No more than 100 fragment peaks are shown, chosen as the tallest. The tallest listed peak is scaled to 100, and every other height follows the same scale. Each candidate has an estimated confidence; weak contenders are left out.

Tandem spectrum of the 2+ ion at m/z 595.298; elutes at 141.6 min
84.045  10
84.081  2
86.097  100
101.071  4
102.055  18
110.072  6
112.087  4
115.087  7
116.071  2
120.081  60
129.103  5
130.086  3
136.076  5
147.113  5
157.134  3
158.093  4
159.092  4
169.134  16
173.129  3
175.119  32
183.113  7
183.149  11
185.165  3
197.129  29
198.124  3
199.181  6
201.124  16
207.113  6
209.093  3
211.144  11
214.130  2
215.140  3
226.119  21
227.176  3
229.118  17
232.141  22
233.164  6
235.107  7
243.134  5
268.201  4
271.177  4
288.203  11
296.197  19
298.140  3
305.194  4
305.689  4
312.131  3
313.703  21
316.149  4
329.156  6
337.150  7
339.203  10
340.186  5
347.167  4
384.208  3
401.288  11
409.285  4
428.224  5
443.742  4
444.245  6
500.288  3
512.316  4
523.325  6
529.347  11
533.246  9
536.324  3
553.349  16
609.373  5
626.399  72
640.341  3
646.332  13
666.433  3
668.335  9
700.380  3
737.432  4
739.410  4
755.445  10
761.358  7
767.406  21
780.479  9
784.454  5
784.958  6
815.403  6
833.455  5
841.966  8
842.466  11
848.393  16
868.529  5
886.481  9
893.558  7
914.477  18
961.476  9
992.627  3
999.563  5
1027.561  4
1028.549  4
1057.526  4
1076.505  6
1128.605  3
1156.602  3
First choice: LDLSDLWDGR
Confidence in the match: 0.99
Elemental formula: C52H80N14O18; Bond coverage: 9 of 9; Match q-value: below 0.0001; Organism: Caenorhabditis elegans; Precursor neutral mass: 1188.581 Da; Order not shown by the fragments: none
Peak assignments: 86.10 [L/I immonium], 112.09 [R-NH3 immonium], 158.09 [y1-NH3], 159.09 [W immonium], 175.12 [y1], 201.12 [a2], 214.13 [y2-H2O], 229.12 [b2], 232.14 [y2], 298.14 [internal DLS-H2O], 316.15 [internal DLS], 329.16 [y3-H2O], 347.17 [y3], 533.25 [y4], 646.33 [y5], 761.36 [y6], 848.39 [y7], 961.48 [y8], 1076.51 [y9]

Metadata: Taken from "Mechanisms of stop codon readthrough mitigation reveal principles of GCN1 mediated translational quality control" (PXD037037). The study covers Caenorhabditis elegans and Homo sapiens. Proteolysis was carried out with trypsin. Run on Q Exactive HF, fragmented with HCD.